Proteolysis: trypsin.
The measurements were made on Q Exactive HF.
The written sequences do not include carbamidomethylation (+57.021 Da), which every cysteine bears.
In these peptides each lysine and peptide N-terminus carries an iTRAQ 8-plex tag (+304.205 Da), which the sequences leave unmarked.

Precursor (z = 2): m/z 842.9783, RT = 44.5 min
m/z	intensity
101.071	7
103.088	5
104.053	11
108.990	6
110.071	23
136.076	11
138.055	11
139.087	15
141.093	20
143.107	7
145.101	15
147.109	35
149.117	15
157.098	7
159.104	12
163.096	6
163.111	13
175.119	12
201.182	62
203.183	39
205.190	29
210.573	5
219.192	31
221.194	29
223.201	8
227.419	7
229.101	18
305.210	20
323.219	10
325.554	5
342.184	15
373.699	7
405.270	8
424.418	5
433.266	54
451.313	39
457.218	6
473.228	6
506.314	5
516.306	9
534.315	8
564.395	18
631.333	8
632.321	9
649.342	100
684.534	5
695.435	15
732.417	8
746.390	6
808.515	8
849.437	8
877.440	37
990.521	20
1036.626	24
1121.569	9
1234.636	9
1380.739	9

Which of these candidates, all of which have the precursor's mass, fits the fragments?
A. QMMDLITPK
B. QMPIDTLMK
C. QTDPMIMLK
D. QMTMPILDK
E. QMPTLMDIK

Candidate C: QTDPMIMLK.

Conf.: firm, 99%
Annotation: 451.313 = y1, 564.395 = y2, 695.435 = y3, 808.515 = y4, 1036.626 = y6, 433.266 = b1, 534.315 = b2, 649.342 = b3, 746.390 = b4, 877.440 = b5, 990.521 = b6, 1121.569 = b7, 1234.636 = b8, 516.306 = b2-H2O, 631.333 = b3-H2O, 632.321 = b3-NH3, 405.270 = a1, 506.314 = a2, 849.437 = a5, 229.101 = PM internal, 342.184 = PMI internal, 101.071 = imm. Q, 104.053 = imm. M, 305.210 = whole tag